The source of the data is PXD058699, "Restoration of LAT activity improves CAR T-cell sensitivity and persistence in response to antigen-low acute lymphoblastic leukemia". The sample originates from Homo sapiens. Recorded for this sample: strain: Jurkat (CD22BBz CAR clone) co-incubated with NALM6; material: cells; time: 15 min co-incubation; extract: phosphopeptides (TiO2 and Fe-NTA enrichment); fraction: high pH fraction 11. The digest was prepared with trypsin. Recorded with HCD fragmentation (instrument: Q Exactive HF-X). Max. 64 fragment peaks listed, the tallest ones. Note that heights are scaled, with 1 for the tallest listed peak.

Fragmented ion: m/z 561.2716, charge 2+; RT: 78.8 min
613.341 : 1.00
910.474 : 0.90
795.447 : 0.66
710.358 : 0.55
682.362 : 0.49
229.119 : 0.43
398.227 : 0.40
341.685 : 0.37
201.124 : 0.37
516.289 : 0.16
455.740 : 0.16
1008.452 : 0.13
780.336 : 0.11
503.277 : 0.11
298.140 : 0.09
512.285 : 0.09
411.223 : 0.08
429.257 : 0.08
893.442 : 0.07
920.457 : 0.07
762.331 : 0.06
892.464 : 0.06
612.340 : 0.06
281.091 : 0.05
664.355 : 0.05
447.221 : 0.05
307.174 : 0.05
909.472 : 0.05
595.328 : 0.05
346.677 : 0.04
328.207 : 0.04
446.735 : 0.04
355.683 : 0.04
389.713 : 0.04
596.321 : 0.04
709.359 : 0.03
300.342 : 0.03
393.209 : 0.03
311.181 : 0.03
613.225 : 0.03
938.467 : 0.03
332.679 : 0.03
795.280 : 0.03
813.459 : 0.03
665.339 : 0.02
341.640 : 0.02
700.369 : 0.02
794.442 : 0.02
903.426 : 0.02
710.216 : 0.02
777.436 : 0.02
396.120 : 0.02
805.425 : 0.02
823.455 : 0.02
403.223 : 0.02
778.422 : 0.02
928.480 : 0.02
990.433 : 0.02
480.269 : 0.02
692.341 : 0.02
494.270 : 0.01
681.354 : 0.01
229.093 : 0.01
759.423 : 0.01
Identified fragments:
m/z 201.124: a(2)
m/z 229.119: b(2)
m/z 281.091: internal IS[Phospho]
m/z 307.174: y(5)++
m/z 311.181: y(2)-NH3
m/z 328.207: y(2)
m/z 341.685: y(6)-H3PO4++
m/z 396.120: internal DIS[Phospho]
m/z 398.227: y(7)-H3PO4++
m/z 411.223: b(4)-H3PO4
m/z 429.257: y(3)
m/z 447.221: y(7)++
m/z 455.740: y(8)-H3PO4++
m/z 512.285: parent-H3PO4++
m/z 516.289: y(4)
m/z 595.328: y(5)-H2O
m/z 596.321: y(5)-NH3
m/z 613.341: y(5)
m/z 682.362: y(6)-H3PO4
m/z 762.331: y(6)-H2O
m/z 780.336: y(6)
m/z 795.447: y(7)-H3PO4
m/z 910.474: y(8)-H3PO4
m/z 990.433: y(8)-H2O
m/z 1008.452: y(8)
Call: IDIS[Phospho]PSTFR[Label:13C(6)] [0.99]
Modified residues: phosphorylation on S4 and a heavy SILAC label on R9 | Calculated monoisotopic mass: 1120.5261 Da | Error: +2.3 ppm | Intensity explained: 76% | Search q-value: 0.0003 | Taxon: Homo sapiens | Residues whose order the peaks leave open: F8-R9